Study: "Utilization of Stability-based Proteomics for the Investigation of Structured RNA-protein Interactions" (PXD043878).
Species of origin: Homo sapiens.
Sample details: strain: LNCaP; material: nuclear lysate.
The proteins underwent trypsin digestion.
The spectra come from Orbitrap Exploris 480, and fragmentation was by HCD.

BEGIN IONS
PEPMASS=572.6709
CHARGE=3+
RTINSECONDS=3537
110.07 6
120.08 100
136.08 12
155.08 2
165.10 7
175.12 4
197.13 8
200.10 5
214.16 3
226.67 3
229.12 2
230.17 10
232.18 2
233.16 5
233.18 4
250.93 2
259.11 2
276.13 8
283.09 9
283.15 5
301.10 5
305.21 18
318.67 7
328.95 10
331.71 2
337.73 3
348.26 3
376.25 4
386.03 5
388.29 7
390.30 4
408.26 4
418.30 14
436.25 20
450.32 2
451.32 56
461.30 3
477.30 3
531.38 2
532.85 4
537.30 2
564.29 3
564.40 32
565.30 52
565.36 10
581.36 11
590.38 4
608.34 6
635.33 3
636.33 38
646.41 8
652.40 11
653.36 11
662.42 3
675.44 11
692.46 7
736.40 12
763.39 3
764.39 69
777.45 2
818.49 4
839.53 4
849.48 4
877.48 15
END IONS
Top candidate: (+304.21)-MEAQLFQLK(+304.21), 99%
Elemental formula: C66[13C]14H132N14[15N]4O20S | Error: -1.7 ppm | Matched intensity: 66% | Protein match: GRIP and coiled-coil domain-containing protein 2 (GCC2, Q8IWJ2) | Protein positions: 1468-1476 | Protein's organism: Homo sapiens | Residues whose order the peaks leave open: none
Annotated peaks: 120.08 imm. F, 200.10 AQ internal, 276.13 FQ internal, 305.21 tag ion, 408.26 a1, 436.25 b1, 451.32 y1, 537.30 a2, 564.40 y2, 565.30 b2, 608.34 a3, 636.33 b3, 675.44 y3-17, 692.46 y3, 736.40 a4, 764.39 b4, 839.53 y4, 849.48 a5, 877.48 b5